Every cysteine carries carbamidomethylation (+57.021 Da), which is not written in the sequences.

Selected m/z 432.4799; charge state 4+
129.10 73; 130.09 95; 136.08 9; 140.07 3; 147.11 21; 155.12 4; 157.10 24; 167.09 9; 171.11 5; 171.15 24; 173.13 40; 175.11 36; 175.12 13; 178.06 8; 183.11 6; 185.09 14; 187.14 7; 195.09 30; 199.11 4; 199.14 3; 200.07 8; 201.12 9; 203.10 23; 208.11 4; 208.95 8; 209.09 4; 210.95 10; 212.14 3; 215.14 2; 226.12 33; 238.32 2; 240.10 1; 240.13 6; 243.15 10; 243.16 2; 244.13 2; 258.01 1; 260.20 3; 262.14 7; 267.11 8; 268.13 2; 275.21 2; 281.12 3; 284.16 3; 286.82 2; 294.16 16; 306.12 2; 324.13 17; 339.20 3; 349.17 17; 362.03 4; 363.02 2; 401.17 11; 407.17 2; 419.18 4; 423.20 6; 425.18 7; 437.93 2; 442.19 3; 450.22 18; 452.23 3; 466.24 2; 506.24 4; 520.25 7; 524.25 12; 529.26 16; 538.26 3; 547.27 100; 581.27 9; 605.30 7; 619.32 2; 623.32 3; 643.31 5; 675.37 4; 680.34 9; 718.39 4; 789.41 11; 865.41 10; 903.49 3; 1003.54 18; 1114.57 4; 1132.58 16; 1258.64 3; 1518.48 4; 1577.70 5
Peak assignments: [(129.10, "y1-H2O"), (130.09, "y1-NH3"), (147.11, "y1"), (157.10, "int(VG)"), (167.09, "int(GH-CO)"), (171.11, "int(PT-CO)"), (171.15, "int(VV-CO)"), (173.13, "int(TV-CO)"), (175.11, "a2"), (183.11, "int(TV-H2O)"), (185.09, "b2-H2O"), (187.14, "int(TI-CO)"), (195.09, "int(GH)"), (199.11, "int(PT)"), (199.14, "int(VV)"), (201.12, "int(TV)"), (203.10, "b2"), (215.14, "int(TI)"), (243.15, "int(NK)"), (244.13, "y2-H2O"), (262.14, "y2"), (267.11, "int(HE)"), (284.16, "b3-H2O"), (294.16, "int(VGH)"), (306.12, "int(GHE-H2O)"), (324.13, "int(GHE)"), (349.17, "y3"), (401.17, "int(PTSD)"), (423.20, "int(VGHE)"), (425.18, "int(GHET)"), (450.22, "y4"), (529.26, "y5-H2O"), (547.27, "y5"), (675.37, "y6"), (789.41, "y7"), (1003.54, "y9"), (1114.57, "y10-H2O"), (1132.58, "y10")]
Proposed peptide: TTVVGHETINKPTSDK (0.99)
PTMs: none
Chemical formula: C73H123N21O27
Calculated mass: 1725.8897 Da
Precursor mass error: +0.4 ppm
Explained intensity: 75%
Bonds covered: 10 of 15
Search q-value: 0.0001
Organism: Schistosoma mansoni
Neutral mass: 1725.890 Da

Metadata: The sample was prepared from Schistosoma mansoni. Experimental condition: material: esophageal fragment; time: adult, 45 days after mouse infection. The digest was prepared with trypsin.